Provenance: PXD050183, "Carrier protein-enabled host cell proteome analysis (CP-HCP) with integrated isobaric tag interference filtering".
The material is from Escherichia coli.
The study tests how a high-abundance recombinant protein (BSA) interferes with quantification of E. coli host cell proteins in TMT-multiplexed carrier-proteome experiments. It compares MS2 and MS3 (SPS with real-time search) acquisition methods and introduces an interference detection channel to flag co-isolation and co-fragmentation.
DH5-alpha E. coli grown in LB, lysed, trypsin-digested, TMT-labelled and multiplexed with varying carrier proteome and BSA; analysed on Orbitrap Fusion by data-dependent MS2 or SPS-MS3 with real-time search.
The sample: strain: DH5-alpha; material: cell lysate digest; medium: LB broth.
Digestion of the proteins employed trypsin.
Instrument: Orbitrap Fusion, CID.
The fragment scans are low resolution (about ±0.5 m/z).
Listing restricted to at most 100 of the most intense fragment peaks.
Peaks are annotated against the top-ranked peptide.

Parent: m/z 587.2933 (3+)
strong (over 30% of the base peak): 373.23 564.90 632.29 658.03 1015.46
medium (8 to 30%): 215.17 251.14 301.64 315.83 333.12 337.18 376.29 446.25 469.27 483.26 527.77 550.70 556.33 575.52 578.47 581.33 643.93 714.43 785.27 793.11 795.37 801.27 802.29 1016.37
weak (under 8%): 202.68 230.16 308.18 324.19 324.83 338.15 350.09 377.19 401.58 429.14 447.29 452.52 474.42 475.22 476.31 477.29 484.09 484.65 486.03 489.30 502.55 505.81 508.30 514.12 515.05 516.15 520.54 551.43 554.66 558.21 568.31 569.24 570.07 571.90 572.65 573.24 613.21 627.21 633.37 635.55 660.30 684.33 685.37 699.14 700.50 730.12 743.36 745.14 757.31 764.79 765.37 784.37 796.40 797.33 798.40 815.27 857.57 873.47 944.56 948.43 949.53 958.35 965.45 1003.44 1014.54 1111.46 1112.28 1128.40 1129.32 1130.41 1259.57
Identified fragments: 251.14: b2 2+, 315.83: b3 2+, 333.12: y3, 373.23: b4 2+, 446.25: y4, 447.29: y4 iso1, 483.26: b2-H2O or b6 2+, 508.30: y8 2+, 564.90: b7 2+, 581.33: prec-H2O 3+, 632.29: y5, 633.37: y5 iso1, 658.03: b8 2+, 714.43: b9 2+, 764.79: b10 2+, 793.11: b11 2+, 795.37: y6, 796.40: y6 iso1, 958.35: y7, 965.45: b6, 1015.46: y8, 1016.37: y8 iso1, 1128.40: b7, 1129.32: b7 iso1, 1130.41: y9, 1259.57: y10
Sequences that fit:
  [+229.1629]-RDEDGYYWITGR	99%
Molecular formula: C76[13C]4H115N20[15N]O24; Intensity explained: 55%; Backbone bonds with an ion: 10 of 11; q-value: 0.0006; Source protein: Acetyl-coenzyme A synthetase (acs, P27550)